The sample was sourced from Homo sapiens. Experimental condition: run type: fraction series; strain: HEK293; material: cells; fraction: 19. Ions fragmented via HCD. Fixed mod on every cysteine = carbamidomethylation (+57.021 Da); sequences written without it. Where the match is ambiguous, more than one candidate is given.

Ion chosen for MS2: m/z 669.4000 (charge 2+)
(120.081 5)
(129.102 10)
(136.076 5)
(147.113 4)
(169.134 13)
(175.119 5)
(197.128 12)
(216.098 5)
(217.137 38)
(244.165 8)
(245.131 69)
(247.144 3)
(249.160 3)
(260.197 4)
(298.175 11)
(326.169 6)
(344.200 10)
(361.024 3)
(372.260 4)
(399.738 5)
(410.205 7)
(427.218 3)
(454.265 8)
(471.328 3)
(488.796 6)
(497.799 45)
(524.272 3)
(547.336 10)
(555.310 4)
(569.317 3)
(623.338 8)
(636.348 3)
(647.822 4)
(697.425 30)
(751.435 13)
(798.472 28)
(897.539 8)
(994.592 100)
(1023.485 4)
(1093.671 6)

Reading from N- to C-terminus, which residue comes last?
Lysine, K.

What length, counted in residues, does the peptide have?
The peptide has 12 residues.

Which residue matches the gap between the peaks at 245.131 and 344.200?
The interval measures 99.069 and matches valine (V), residue mass 99.068.

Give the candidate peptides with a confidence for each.
- MLVPVTPEVKPK (prob. 0.99)

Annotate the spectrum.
[(994.59, "y9"), (245.13, "b2"), (497.80, "y9(2+)"), (217.14, "a2"), (697.43, "y6"), (798.47, "y7"), (169.13, "VP-CO internal"), (197.13, "VP internal"), (298.18, "PVT internal"), (344.20, "b3"), (129.10, "y1-H2O"), (547.34, "y10(2+)"), (897.54, "y8"), (244.17, "y2"), (623.34, "PVTPEV internal"), (454.27, "PEVK internal"), (488.80, "y9-H2O(2+)"), (326.17, "PEV internal"), (399.74, "y7(2+)"), (147.11, "y1"), (372.26, "y3"), (427.22, "VTPE internal"), (471.33, "y4"), (524.27, "PVTPE internal")]

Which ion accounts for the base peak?
m/z 994.592 corresponds to y9, i.e. the last 9 residues (PVTPEVKPK), charge 1+.

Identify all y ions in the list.
y1, y2, y3, y4, y6, y7, y8, y9 and y10.

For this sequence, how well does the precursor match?
m/z calculated: 669.3967. Resulting error: +4.9 ppm.